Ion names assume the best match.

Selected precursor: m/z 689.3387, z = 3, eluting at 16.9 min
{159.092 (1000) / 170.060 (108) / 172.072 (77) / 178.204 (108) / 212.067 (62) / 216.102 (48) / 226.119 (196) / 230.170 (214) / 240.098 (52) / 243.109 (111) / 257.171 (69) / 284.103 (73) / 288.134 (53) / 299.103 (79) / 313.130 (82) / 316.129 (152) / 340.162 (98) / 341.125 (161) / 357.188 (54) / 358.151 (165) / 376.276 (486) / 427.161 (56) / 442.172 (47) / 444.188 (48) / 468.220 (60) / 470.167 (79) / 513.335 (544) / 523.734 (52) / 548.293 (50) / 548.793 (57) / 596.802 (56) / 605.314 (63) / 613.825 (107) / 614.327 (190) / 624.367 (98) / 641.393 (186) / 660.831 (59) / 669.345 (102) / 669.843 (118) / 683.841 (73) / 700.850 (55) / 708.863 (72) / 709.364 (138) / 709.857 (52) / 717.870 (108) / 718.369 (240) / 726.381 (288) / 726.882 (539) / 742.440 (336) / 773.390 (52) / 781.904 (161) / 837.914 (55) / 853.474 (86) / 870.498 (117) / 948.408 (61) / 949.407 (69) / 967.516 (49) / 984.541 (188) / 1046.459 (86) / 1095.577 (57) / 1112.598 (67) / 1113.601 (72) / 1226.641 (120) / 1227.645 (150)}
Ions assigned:
y1 +K(+229.16) 376.276
y2 +H 513.335
y2^2 257.171
y3 +Q 641.393
y4 +T 742.440
y5 +Q 870.498
y6 +N 984.541
y7 +Q 1112.598
y8 +N 1226.641
y8^2 613.825
y10^2 +PQ 726.381
b2 +GN 172.072
b3 +W 358.151
y3-NH3 624.367
y5-NH3 853.474
y6-NH3 967.516
y7-NH3 1095.577
y7-NH3^2 548.293
y8-NH3^2 605.314
y9-NH3^2 669.345
y10-NH3^2 717.870
y11-NH3^2 781.904
b3-NH3 341.125
b4-NH3 470.167
internal-QP 226.119
internal-QN 243.109
internal-WE-CO 288.134
internal-WE 316.129
internal-PQN 340.162
internal-WEQ 444.188
internal-QPQN 468.220
imm(W) 159.092
intact tag 230.170
y7-NH3^2+i 548.793
y9-NH3^2+i 669.843
y7+i 1113.601
y8+i 1227.645
Top hit: GNWEQPQNQNQTQHK(+229.16) (firm, 99%)
Chemical formula: C84[13C]4H133N28[15N]O29; Theoretical neutral mass: 2064.9929 Da; Share of listed intensity explained: 70%; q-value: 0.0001; Neutral mass: 2064.994 Da; Stretches of unproven order: G1-N2, E4-Q5, P6-Q7

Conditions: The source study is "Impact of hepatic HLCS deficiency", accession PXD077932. Sample organism: Mus musculus. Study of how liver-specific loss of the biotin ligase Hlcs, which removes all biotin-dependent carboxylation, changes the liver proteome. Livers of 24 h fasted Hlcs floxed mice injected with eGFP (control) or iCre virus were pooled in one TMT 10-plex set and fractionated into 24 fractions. The sample: run type: fraction series; material: liver; genotype: Hlcs floxed; time: 24 h fasted; tmt mix: eGFP-injected control and iCre-injected Hlcs liver knockout; fraction: 2. The protein sample was treated with trypsin for digestion. Spectra were acquired by HCD fragmentation; the instrument was Orbitrap Fusion Lumos.